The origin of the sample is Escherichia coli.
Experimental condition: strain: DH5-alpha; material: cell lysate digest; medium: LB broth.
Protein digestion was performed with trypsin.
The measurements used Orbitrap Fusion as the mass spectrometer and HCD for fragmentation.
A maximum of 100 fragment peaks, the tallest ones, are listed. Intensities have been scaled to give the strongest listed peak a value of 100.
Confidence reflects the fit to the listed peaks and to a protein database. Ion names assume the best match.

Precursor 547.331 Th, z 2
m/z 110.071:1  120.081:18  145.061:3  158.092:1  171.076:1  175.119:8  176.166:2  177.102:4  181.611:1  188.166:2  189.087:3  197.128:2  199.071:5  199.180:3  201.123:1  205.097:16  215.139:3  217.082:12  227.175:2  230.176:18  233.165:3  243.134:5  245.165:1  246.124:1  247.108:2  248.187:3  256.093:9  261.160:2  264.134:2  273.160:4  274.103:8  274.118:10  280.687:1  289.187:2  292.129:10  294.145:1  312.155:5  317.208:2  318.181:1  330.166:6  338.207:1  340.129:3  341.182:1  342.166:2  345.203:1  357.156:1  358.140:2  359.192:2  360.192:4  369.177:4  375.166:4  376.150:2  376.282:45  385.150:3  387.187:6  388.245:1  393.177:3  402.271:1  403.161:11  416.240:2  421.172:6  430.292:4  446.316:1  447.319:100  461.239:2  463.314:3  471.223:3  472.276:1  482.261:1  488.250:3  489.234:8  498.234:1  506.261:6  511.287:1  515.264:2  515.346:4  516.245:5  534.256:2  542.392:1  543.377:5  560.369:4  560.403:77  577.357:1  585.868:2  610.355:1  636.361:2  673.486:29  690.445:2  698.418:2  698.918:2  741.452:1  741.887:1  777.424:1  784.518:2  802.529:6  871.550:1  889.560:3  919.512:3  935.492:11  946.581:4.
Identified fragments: 376.28 [y1 +K(+229.16)], 447.32 [y2 +A], 560.40 [y3 +L], 673.49 [y4 +L], 802.53 [y5 +E], 889.56 [y6 +S], 946.58 [y7 +G], 205.10 [b2 +FG], 292.13 [b3 +S], 421.17 [b4 +E], 534.26 [b5 +L], 430.29 [y2-NH3], 542.39 [y3-H2O], 543.38 [y3-NH3], 784.52 [y5-H2O], 871.55 [y6-H2O], 274.12 [b3-H2O], 403.16 [b4-H2O], 516.25 [b5-H2O], 177.10 [a2], 264.13 [a3], 393.18 [a4], 506.26 [a5], 145.06 [int. GS], 189.09 [int. SE-CO], 199.07 [int. SE-H2O], 199.18 [int. LL-CO], 215.14 [int. EL-CO], 217.08 [int. SE], 227.18 [int. LL], 243.13 [int. EL], 256.09 [int. GSE-H2O], 274.10 [int. GSE], 312.16 [int. SEL-H2O], 330.17 [int. SEL], 387.19 [int. GSEL], 120.08 [imm(F)]
Proposed sequence: FGSELLAK(+229.16) [very high, 99%]
Elemental formula: C48[13C]4H85N10[15N]O14; Share of listed intensity explained: 73%; Backbone bonds with an ion: 7 of 7; Neutral mass: 1092.647 Da; Residues the ladder does not order: none